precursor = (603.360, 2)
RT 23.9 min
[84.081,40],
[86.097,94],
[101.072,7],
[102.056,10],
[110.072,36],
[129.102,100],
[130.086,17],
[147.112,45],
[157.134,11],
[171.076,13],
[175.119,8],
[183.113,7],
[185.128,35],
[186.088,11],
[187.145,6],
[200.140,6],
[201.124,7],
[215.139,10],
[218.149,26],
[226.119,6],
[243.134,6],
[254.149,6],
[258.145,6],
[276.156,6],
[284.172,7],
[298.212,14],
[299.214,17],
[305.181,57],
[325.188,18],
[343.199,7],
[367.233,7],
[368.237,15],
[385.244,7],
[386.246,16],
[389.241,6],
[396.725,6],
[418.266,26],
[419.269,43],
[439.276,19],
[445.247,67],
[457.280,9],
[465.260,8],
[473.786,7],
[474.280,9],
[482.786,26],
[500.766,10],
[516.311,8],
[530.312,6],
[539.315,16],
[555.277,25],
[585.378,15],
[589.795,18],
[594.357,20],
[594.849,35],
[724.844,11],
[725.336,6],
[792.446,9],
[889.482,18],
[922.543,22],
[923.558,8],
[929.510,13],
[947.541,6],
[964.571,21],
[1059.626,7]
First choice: AGIPTRVINHK
Confidence in the match: 90%
Elemental formula: C53H92N18O14
Cleavages seen: 3 of 10
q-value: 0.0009
Species: Homo sapiens
Measured neutral mass: 1204.705 Da
Labelled peaks:
m/z 147.112: y1
m/z 284.172: y2
m/z 964.571: y8
m/z 482.786: y8^2
m/z 922.543: b9
m/z 1059.626: b10
m/z 530.312: b10^2
m/z 129.102: y1-18
m/z 130.086: y1-17
m/z 947.541: y8-17
m/z 473.786: y8-18^2
m/z 474.280: y8-17^2
m/z 101.072: a2
m/z 594.357: precursor-18^2
m/z 594.849: precursor-17^2
m/z 84.081: imm. K-17
m/z 86.097: imm. L/I
m/z 110.072: imm. H

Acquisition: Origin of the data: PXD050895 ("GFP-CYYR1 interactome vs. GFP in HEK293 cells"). The sample was obtained from Homo sapiens. Conditions of this sample: strain: HEK293; material: cell lysate; extract: GFP-Trap affinity pull-down. The peptides result from digestion with trypsin. Setup: Q Exactive HF-X, HCD.